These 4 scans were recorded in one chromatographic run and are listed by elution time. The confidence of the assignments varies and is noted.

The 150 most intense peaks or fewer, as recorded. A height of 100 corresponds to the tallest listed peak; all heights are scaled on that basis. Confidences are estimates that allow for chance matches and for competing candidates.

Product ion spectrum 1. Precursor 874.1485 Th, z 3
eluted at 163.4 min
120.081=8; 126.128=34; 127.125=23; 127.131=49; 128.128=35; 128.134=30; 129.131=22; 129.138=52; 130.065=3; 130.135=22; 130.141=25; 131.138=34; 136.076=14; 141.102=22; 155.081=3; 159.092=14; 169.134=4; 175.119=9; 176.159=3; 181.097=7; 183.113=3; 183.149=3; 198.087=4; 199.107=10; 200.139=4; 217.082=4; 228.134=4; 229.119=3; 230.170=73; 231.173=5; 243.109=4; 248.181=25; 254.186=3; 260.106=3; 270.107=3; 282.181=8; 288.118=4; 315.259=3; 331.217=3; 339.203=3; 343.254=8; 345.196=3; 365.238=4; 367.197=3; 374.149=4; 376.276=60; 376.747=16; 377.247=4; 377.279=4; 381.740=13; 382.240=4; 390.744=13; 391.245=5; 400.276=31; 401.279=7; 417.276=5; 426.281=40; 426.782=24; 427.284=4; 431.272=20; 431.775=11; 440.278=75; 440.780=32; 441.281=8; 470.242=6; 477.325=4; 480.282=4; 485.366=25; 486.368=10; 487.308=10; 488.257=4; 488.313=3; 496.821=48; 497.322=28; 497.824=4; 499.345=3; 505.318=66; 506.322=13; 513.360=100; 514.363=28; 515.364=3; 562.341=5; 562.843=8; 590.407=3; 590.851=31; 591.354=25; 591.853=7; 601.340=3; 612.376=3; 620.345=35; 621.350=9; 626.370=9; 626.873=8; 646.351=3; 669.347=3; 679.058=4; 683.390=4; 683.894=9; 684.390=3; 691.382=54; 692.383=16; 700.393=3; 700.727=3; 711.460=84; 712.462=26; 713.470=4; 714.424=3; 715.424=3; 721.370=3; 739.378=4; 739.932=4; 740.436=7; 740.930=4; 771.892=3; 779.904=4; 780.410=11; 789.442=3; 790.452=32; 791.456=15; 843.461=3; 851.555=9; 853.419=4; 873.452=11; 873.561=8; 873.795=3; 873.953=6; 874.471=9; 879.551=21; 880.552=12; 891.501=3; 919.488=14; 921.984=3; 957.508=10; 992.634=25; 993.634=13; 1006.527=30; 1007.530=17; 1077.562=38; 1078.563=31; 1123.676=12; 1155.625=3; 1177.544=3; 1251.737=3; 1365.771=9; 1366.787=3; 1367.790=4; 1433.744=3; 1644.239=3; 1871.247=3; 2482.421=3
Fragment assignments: 376.276 is y(1) +K[+229.1629], 505.318 is y(2) +E, 620.345 is y(3) +D, 691.382 is y(4) +A, 790.452 is y(5) +V, 919.488 is y(6) +E, 1006.527 is y(7) +S, 1077.562 is y(8) +A, 343.254 is b(1) +[+229.1629]-L, 400.276 is b(2) +G, 513.360 is b(3) +I, 487.308 is y(2)-H2O, 879.551 is b(7)-CH4SO, 992.634 is b(8)-CH4SO, 1123.676 is b(9)-CH4SO, 1251.737 is b(11)-CH4SO, 1365.771 is b(12)-CH4SO, 315.259 is a(1), 485.366 is a(3), 243.109 is internal GAN, 260.106 is internal MGA, 270.107 is internal ASE-H2O, 288.118 is internal ASE, 374.149 is internal MGAN, 230.170 is cleaved tag, 126.128 is reporter ion, 127.125 is reporter ion, 127.131 is reporter ion, 128.128 is reporter ion, 128.134 is reporter ion, 129.131 is reporter ion, 129.138 is reporter ion, 130.135 is reporter ion, 130.141 is reporter ion, 131.138 is reporter ion, 231.173 is cleaved tag M+1, 377.279 is y(1) M+1, 401.279 is b(2) M+1, 486.368 is a(3) M+1, 488.313 is y(2)-H2O M+1, 506.322 is y(2) M+1, 514.363 is b(3) M+1, 515.364 is b(3) M+2, 621.350 is y(3) M+1, 692.383 is y(4) M+1, 791.456 is y(5) M+1, 880.552 is b(7)-CH4SO M+1, 993.634 is b(8)-CH4SO M+1, 1007.530 is y(7) M+1, 1078.563 is y(8) M+1
Best candidate: [+229.1629]-LGIPM[+15.9949]SVLMGANIASEVADEK[+229.1629] isolated at M+1 (confidence 0.60); alternatively [+229.1629]-LGIPMSVLM[+15.9949]GANIASEVADEK[+229.1629] isolated at M+1 (confidence 0.25)

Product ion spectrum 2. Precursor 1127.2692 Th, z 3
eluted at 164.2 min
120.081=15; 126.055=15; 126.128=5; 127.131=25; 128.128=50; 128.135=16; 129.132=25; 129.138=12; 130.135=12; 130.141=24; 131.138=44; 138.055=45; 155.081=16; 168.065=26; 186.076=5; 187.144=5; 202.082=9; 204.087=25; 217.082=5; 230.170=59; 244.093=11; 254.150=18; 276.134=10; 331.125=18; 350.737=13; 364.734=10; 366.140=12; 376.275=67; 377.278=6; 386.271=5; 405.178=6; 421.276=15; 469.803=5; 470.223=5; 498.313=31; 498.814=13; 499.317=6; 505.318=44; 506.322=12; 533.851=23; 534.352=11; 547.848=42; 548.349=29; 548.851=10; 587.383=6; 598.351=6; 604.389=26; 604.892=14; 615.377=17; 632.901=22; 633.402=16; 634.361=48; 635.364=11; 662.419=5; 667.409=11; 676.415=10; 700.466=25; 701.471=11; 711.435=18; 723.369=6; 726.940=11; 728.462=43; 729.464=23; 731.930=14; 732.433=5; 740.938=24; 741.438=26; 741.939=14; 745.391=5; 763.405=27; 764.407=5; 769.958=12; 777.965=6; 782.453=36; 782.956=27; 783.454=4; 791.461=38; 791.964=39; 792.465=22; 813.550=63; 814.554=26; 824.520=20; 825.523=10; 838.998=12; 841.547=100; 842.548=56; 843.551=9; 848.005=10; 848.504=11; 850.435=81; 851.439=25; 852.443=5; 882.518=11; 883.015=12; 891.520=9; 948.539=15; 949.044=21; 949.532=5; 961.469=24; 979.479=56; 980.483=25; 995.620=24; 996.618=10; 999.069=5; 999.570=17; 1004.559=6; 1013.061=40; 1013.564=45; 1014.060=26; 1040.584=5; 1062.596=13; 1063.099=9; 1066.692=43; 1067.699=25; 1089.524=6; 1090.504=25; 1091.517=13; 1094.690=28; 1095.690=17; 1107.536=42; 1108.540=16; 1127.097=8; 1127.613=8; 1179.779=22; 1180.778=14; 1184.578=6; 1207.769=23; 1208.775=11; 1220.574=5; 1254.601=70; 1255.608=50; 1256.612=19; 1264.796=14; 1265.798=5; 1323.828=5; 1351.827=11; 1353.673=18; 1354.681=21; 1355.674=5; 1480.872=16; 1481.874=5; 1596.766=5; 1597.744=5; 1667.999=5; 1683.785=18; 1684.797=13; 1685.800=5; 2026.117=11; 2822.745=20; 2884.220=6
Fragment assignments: 376.275 is y(1) +K[+229.1629], 505.318 is y(2) +E, 634.361 is y(3) +E, 763.405 is y(4) +E, 850.435 is y(5) +S, 979.479 is y(6) +E, 1107.536 is y(7) +Q, 1254.601 is y(8) +F, 1353.673 is y(9) +V, 1596.766 is y(11) +NE, 1683.785 is y(12) +S, 386.271 is b(1) +[+229.1629]-R, 615.377 is b(4) +ASA, 728.462 is b(5) +I, 364.734 is b(5)++, 841.547 is b(6) +L, 421.276 is b(6)++, 469.803 is b(7)++ +P, 995.620 is b(8) +G, 498.313 is b(8)++, 1094.690 is b(9) +V, 547.848 is b(9)++, 1207.769 is b(10) +L, 604.389 is b(10)++, 1264.796 is b(11) +G, 632.901 is b(11)++, 1351.827 is b(12) +S, 676.415 is b(12)++, 1480.872 is b(13) +E, 740.938 is b(13)++, 791.461 is b(14)++ +T, 848.005 is b(15)++ +L, 891.520 is b(16)++ +S, 948.539 is b(17)++ +N, 1013.061 is b(18)++ +E, 1062.596 is b(19)++ +V, 745.391 is y(4)-H2O, 961.469 is y(6)-H2O, 1089.524 is y(7)-H2O, 1090.504 is y(7)-NH3, 598.351 is b(4)-NH3, 711.435 is b(5)-NH3, 824.520 is b(6)-NH3, 667.409 is b(12)-H2O++, 731.930 is b(13)-H2O++, 782.453 is b(14)-H2O++, 838.998 is b(15)-H2O++, 882.518 is b(16)-H2O++, 587.383 is a(4), 700.466 is a(5), 813.550 is a(6), 1066.692 is a(9), 1179.779 is a(10), 1323.828 is a(12), 155.081 is internal PG, 202.082 is internal SN, 217.082 is internal SE, 244.093 is internal NE, 254.150 is internal PGV, 276.134 is internal FQ, 331.125 is internal SNE, 405.178 is internal FQE, 120.081 is immonium F, 230.170 is cleaved tag, 126.128 is reporter ion, 127.131 is reporter ion, 128.128 is reporter ion, 128.135 is reporter ion, 129.132 is reporter ion, 129.138 is reporter ion, 130.135 is reporter ion, 130.141 is reporter ion, 131.138 is reporter ion, 377.278 is y(1) M+1, 498.814 is b(8)++ M+1, 499.317 is b(8)++ M+2, 506.322 is y(2) M+1, 548.349 is b(9)++ M+1, 548.851 is b(9)++ M+2, 604.892 is b(10)++ M+1, 633.402 is b(11)++ M+1, 635.364 is y(3) M+1, 701.471 is a(5) M+1, 729.464 is b(5) M+1, 732.433 is b(13)-H2O++ M+1, 741.438 is b(13)++ M+1, 741.939 is b(13)++ M+2, 764.407 is y(4) M+1, 782.956 is b(14)-H2O++ M+1, 783.454 is b(14)-H2O++ M+2, 791.964 is b(14)++ M+1, 792.465 is b(14)++ M+2, 814.554 is a(6) M+1, 825.523 is b(6)-NH3 M+1, 842.548 is b(6) M+1, 843.551 is b(6) M+2, 848.504 is b(15)++ M+1, 851.439 is y(5) M+1, 852.443 is y(5) M+2, 883.015 is b(16)-H2O++ M+1, 949.044 is b(17)++ M+1, 980.483 is y(6) M+1, 996.618 is b(8) M+1, 1013.564 is b(18)++ M+1, 1014.060 is b(18)++ M+2, 1063.099 is b(19)++ M+1, 1067.699 is a(9) M+1, 1095.690 is b(9) M+1, 1108.540 is y(7) M+1, 1180.778 is a(10) M+1, 1208.775 is b(10) M+1, 1255.608 is y(8) M+1, 1256.612 is y(8) M+2, 1265.798 is b(11) M+1, 1354.681 is y(9) M+1, 1355.674 is y(9) M+2, 1481.874 is b(13) M+1, 1684.797 is y(12) M+1, 1685.800 is y(12) M+2
Best candidate: [+229.1629]-RASAILPGVLGSETLSNEVFQESEEEK[+229.1629] isolated at M+2 (confidence 0.99)

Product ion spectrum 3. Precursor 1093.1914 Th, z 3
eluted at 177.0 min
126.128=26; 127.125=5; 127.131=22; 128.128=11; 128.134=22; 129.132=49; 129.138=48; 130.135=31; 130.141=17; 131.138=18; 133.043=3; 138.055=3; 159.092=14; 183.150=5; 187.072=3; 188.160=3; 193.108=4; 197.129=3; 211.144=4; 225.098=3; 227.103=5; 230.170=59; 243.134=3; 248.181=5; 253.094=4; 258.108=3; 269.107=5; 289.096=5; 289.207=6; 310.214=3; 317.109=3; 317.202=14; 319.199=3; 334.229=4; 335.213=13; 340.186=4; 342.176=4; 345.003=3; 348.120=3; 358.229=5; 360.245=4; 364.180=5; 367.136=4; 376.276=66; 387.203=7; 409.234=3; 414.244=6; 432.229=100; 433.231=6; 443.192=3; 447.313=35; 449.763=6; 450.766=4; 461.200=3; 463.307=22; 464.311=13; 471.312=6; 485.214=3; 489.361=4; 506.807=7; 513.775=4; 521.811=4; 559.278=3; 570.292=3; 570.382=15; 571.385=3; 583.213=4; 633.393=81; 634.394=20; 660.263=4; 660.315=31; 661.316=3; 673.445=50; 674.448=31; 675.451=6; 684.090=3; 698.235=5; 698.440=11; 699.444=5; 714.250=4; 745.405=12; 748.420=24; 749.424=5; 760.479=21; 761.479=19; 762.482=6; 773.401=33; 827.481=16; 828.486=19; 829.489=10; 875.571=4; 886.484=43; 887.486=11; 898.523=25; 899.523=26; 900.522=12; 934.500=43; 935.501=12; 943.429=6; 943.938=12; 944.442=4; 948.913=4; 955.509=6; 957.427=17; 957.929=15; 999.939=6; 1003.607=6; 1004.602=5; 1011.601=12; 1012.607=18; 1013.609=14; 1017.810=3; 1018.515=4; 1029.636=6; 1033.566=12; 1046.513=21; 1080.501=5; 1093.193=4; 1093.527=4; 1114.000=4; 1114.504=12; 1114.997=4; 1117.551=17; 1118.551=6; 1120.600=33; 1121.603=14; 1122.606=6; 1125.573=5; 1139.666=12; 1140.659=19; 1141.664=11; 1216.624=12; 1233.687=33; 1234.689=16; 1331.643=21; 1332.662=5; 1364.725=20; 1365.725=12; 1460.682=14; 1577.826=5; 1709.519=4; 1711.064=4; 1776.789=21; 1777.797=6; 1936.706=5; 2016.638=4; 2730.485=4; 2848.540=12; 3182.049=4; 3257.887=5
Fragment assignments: 376.276 is y(1) +K[+229.1629], 447.313 is y(2) +A, 633.393 is y(3) +W, 748.420 is y(4) +D, 934.500 is y(5) +W, 1033.566 is y(6) +V, 1120.600 is y(7) +S, 1233.687 is y(8) +L, 1364.725 is y(9) +M, 317.202 is b(1) +[+229.1629]-S, 432.229 is b(2) +N[+0.9840], 660.315 is b(5) +GGN, 773.401 is b(6) +L, 886.484 is b(7) +L, 1046.513 is b(8) +C[+57.0215], 1117.551 is b(9) +A, 1216.624 is b(10) +V, 1331.643 is b(11) +D, 1460.682 is b(12) +E, 1776.789 is b(15) +SND, 957.427 is b(16)++ +H, 948.913 is b(16)-NH3++, 1114.000 is b(19)-H2O++, 1114.504 is b(19)-NH3++, 289.207 is a(1), 745.405 is a(6), 1018.515 is a(8), 1093.193 is prec+++, 225.098 is internal DH-CO, 253.094 is internal DH, 269.107 is internal HM, 317.109 is internal SND, 342.176 is internal GGNL, 367.136 is internal NDH, 133.043 is immonium C(cam), 159.092 is immonium W, 230.170 is cleaved tag, 126.128 is reporter ion, 127.125 is reporter ion, 127.131 is reporter ion, 128.128 is reporter ion, 128.134 is reporter ion, 129.132 is reporter ion, 129.138 is reporter ion, 130.135 is reporter ion, 130.141 is reporter ion, 131.138 is reporter ion, 433.231 is b(2) M+1, 634.394 is y(3) M+1, 661.316 is b(5) M+1, 749.424 is y(4) M+1, 887.486 is b(7) M+1, 935.501 is y(5) M+1, 957.929 is b(16)++ M+1, 1093.527 is prec+++ M+1, 1114.997 is b(19)-NH3++ M+1, 1118.551 is b(9) M+1, 1121.603 is y(7) M+1, 1122.606 is y(7) M+2, 1234.689 is y(8) M+1, 1365.725 is y(9) M+1, 1777.797 is b(15) M+1
Best candidate: [+229.1629]-SN[+0.9840]GGNLLC[+57.0215]AVDESNDHMLSVWDWAK[+229.1629] (confidence 0.98)

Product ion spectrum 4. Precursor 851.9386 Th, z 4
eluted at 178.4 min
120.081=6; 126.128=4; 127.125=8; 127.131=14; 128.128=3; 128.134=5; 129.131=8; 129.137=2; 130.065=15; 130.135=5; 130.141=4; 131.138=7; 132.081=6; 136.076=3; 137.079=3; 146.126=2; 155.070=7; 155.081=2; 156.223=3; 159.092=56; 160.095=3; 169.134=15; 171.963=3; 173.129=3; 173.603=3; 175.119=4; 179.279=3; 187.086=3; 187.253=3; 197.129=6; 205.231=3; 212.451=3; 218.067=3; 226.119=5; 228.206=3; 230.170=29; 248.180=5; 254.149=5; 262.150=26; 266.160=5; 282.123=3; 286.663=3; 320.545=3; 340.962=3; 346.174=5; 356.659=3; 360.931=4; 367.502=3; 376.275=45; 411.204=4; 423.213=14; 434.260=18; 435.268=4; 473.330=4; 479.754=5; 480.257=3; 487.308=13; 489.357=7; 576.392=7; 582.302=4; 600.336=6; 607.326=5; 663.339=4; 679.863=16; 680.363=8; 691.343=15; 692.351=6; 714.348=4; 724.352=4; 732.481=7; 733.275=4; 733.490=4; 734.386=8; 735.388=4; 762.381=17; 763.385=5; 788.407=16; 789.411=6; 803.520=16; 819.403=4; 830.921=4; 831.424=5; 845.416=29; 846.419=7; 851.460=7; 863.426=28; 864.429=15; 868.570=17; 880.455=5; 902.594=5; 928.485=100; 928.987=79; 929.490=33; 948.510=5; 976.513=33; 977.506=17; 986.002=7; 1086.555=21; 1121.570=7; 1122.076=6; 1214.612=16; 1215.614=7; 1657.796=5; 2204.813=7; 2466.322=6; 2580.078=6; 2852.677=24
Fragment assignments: 175.119 is y(1) +R, 262.150 is y(2) +S, 788.407 is y(6), 679.863 is y(11)++, 928.485 is y(16)++, 986.002 is y(17)++ +D, 1121.570 is y(20)++ +ASL, 1214.612 is y(21)++ +W, 434.260 is b(2) +[+229.1629]-FG, 691.343 is b(4) +PC[+57.0215], 762.381 is b(5) +A, 863.426 is b(6) +T, 976.513 is b(7) +L, 845.416 is b(6)-H2O, 734.386 is a(5), 155.081 is internal GP, 169.134 is internal PV-CO, 197.129 is internal PV, 120.081 is immonium F, 159.092 is immonium W, 230.170 is cleaved tag, 126.128 is reporter ion, 127.125 is reporter ion, 127.131 is reporter ion, 128.128 is reporter ion, 128.134 is reporter ion, 129.131 is reporter ion, 129.137 is reporter ion, 130.135 is reporter ion, 130.141 is reporter ion, 131.138 is reporter ion, 160.095 is immonium W M+1, 680.363 is y(11)++ M+1, 692.351 is b(4) M+1, 735.388 is a(5) M+1, 763.385 is b(5) M+1, 789.411 is y(6) M+1, 846.419 is b(6)-H2O M+1, 864.429 is b(6) M+1, 928.987 is y(16)++ M+1, 929.490 is y(16)++ M+2, 1122.076 is y(20)++ M+1
Best candidate: [+229.1629]-FGPC[+57.0215]ATLWASLDPVSVDTARLEHLFESR isolated at M+1 (confidence 0.90)

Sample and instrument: The sample was prepared from Homo sapiens. Sample conditions: material: lung tissue; clinical group: never-smoker lung adenocarcinoma without EGFR or ALK alteration; extract: tryptic peptides, high-pH reversed-phase fraction, global proteome; fraction: 14. The proteins had been digested by trypsin. Fragmentation: HCD; instrument: Q Exactive.